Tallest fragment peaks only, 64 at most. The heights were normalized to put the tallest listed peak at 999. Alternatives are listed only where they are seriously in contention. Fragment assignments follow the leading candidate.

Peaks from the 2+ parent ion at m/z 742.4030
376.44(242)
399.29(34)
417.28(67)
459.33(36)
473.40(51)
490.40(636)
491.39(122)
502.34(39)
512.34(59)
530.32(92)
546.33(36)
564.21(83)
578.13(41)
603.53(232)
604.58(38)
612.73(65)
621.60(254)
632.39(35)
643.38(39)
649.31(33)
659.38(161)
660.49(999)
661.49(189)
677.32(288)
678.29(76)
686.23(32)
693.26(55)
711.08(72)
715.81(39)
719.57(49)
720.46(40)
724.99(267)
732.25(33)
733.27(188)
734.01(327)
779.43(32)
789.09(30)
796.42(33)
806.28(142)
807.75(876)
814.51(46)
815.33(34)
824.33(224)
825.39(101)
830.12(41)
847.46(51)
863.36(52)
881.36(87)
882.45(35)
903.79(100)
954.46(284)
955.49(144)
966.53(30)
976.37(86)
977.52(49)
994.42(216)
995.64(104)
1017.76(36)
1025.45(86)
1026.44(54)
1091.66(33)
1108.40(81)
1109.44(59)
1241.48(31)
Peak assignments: y1 376.44, y2 490.40, y3 603.53, y4 660.49, y5 807.75, y6 954.46, y7 1025.45, y9^2 621.60, b4 459.33, b5 530.32, b6 677.32, b7 824.33, b8 881.36, b9 994.42, b10 1108.40, y2-17 473.40, y4-17 643.38, b5-18 512.34, b6-18 659.38, b7-18 806.28, b8-18 863.36, b9-18 976.37, b10-17 1091.66, a6 649.31, a7 796.42, a9 966.53, precursor-18^2 733.27, y2 isotope 491.39, y3 isotope 604.58, y4 isotope 661.49, b6 isotope 678.29, b7 isotope 825.39, b8 isotope 882.45, y6 isotope 955.49, b9-18 isotope 977.52, y7 isotope 1026.44, b10 isotope 1109.44
Putative peptide: IESEAFFGLNK[TMT6plex]
Probability: 99%
Monoisotopic mass: 1482.7921 Da
Error: -0.5 ppm
Source protein: Leucine-rich repeat-containing protein 17 (Lrrc17, Q9CXD9)
Protein positions: 122-132
Organism: Mus musculus
Stretches of unproven order: I1-E2, S3-E4

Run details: The sample originates from Mus musculus. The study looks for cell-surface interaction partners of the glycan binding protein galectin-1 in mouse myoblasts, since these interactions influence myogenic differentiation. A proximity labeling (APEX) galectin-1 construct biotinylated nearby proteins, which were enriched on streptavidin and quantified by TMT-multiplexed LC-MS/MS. Conditions of this sample: strain: C2C12; material: myoblast cells; treatment: APEX-galectin-1 proximity labeling; extract: streptavidin enrichment of biotinylated proteins. The peptides come from proteins digested with trypsin. Spectra were acquired by CID fragmentation; the instrument was Orbitrap Fusion. Fragment tolerance: 0.5 m/z.